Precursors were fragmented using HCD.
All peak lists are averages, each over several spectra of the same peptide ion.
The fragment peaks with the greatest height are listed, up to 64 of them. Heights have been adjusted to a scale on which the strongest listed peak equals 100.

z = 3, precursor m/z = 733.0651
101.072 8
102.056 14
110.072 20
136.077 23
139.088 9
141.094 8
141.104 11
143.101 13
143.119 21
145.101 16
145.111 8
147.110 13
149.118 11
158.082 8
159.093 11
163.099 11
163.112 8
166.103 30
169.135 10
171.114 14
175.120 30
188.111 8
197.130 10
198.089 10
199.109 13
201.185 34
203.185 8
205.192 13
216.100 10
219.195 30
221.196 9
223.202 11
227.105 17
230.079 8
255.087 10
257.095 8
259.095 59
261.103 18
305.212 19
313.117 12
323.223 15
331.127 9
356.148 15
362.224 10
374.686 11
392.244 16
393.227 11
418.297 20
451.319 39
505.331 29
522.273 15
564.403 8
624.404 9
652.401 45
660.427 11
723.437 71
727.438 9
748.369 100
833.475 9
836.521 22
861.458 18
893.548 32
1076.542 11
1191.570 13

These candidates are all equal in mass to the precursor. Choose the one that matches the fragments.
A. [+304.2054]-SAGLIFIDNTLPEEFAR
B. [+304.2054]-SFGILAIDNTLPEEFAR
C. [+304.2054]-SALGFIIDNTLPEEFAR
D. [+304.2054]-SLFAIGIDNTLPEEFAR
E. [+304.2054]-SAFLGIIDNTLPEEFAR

Candidate D: [+304.2054]-SLFAIGIDNTLPEEFAR. b and y ions matched to peaks: 10 for A, 10 for B, 10 for C, 14 for D and 11 for E.

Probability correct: 99%
Matched peaks:
175.120,y1
393.227,y3
522.273,y4
748.369,y6
374.686,y6^2
861.458,y7
1076.542,y9
1191.570,y10
392.244,b1
505.331,b2
652.401,b3
723.437,b4
836.521,b5
893.548,b6
624.404,a3
313.117,int DNT-18
331.127,int DNT
356.148,int PEE
102.056,Imm-E
305.212,tag ion